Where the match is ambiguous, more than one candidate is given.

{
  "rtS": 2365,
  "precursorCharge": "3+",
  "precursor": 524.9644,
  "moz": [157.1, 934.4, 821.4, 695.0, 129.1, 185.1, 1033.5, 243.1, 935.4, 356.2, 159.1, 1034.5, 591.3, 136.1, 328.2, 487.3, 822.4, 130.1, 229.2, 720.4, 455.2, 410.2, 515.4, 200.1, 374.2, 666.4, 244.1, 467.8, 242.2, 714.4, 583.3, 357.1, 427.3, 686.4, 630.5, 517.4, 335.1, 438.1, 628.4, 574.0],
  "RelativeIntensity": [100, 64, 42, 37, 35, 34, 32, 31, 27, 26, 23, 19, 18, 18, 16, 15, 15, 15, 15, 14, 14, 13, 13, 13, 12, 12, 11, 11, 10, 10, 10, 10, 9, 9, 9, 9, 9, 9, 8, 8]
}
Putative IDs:
1) ALGANLVLTEGAKGMK (99%)
Elemental formula: C68H121N19O21S
Bond coverage: 10 of 15
Precursor neutral mass: 1571.871 Da
Peaks accounted for: 157.1: a2 | 934.4: y9 | 821.4: y8 | 695.0: y14(2+) | 129.1: y1-H2O | 185.1: b2 | 1033.5: y10 | 935.4: y9 13C | 1034.5: y10 13C | 591.3: y6 | 822.4: y8 13C | 720.4: y7 | 410.2: b5-NH3 | 666.4: y13(2+) | 467.8: y9(2+) | 242.2: b3 | 714.4: b15(2+) | 427.3: b9(2+) or b5 | 517.4: y10(2+) | 335.1: y3 | 574.0: y11(2+)

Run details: Protease: trypsin. Instrument: Orbitrap Fusion, HCD. Fragment masses are of low resolution, good to about 0.5 m/z.